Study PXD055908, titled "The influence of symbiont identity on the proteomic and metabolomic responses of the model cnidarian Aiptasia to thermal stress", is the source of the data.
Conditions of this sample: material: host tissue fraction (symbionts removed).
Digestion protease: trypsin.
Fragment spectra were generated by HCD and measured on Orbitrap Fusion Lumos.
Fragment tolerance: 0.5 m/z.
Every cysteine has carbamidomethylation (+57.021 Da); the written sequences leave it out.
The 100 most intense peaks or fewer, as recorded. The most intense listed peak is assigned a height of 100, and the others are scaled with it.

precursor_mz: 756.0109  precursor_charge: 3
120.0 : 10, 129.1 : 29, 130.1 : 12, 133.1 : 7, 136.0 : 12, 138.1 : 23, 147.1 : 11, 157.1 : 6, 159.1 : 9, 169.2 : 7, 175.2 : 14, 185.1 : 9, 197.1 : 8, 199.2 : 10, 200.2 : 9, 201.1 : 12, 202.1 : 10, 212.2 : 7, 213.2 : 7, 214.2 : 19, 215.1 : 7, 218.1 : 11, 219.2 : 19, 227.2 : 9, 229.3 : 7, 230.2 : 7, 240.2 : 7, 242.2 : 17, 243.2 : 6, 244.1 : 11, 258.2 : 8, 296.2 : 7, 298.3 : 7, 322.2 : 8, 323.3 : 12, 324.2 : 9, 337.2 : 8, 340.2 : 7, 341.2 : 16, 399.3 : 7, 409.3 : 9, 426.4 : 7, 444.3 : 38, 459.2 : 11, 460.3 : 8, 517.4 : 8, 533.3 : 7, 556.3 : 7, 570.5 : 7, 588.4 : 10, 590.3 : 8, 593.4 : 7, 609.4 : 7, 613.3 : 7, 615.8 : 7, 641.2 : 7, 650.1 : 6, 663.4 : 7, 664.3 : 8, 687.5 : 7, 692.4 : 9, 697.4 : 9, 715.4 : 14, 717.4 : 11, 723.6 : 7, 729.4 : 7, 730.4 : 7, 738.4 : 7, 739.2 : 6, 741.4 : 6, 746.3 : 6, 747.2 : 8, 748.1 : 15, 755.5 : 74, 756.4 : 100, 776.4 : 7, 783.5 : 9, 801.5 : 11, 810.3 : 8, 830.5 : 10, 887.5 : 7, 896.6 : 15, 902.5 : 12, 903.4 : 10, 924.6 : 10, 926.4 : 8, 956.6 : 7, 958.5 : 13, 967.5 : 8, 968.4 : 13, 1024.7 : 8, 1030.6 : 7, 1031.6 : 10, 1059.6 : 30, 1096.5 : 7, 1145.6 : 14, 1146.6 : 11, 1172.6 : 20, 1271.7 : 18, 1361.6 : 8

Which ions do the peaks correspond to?
175.2 y1+, 322.2 y2+, 459.2 y3+, 687.5 y5+, 801.5 y6+, 902.5 y7+, 1031.6 y8+, 1145.6 y9+, 1361.6 y11+, 924.6 y16++, 968.4 y17++, 1024.7 y18++, 219.2 b2+, 157.1 y1-H2O+, 201.1 b2-H2O+, 741.4 b8-NH3+, 609.4 b12-H2O++, 120.0 F immonium, 1146.6 y9+ isotope

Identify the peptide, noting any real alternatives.
AM[Oxidation]LSGPGQFSENETNEVHFR
Estimated confidence: 99%

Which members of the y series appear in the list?
y1, y2, y3, y5, y6, y7, y8, y9, y11, y16, y17 and y18.

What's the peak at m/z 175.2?
m/z 175.2 corresponds to y1+, i.e. the last residue (R), charge 1+.

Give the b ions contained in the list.
b2.

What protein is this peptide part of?
Elongin-C (A0A913XKJ3), residues 54 to 73.